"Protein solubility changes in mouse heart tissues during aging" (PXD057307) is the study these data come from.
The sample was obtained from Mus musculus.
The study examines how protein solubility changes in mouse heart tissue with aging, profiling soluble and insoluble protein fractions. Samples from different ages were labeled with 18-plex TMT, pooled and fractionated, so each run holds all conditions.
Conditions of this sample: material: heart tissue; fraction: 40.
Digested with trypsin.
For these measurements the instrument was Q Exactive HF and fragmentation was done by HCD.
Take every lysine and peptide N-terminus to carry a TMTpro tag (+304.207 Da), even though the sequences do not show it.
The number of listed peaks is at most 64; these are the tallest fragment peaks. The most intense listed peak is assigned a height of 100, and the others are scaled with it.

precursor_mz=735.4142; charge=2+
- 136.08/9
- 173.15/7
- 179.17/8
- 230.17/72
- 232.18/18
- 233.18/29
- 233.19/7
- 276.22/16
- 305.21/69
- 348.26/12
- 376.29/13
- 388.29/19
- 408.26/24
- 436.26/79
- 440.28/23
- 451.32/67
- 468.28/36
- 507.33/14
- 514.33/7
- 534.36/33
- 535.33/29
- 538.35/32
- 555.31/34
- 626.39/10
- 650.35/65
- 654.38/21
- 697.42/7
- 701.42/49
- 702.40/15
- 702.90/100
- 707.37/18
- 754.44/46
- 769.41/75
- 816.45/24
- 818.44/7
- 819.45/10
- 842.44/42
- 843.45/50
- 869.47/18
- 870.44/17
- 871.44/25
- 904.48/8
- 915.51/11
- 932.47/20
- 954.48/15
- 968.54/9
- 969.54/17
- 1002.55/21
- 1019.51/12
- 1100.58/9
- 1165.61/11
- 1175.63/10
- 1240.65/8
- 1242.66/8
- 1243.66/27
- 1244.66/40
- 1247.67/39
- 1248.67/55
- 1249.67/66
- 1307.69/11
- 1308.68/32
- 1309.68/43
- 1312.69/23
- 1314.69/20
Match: YSVDYSK
Probability correct: 0.99
Lower-ranked matches: none close
Molecular formula: C55[13C]14H106N10[15N]4O20
Calculated mass: 1468.8059 Da
Bond coverage: 6 of 6
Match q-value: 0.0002
Observed mass: 1468.814 Da
Order taken from the database: none
Identified fragments: Y immonium 136.08, tag ion 305.21, a1 440.28, y1 451.32, b1 468.28, y2 538.35, b2 555.31, a3 626.39, b3 654.38, y3 701.42, b4 769.41, y4 816.45, a5 904.48, y5 915.51, b5 932.47, y6 1002.55, b6 1019.51
Probably mixed in: MVDGYM[+15.9949]K [z=2] - b2 535.33, b3 650.35, b4 707.37, y4 818.44, b5 870.44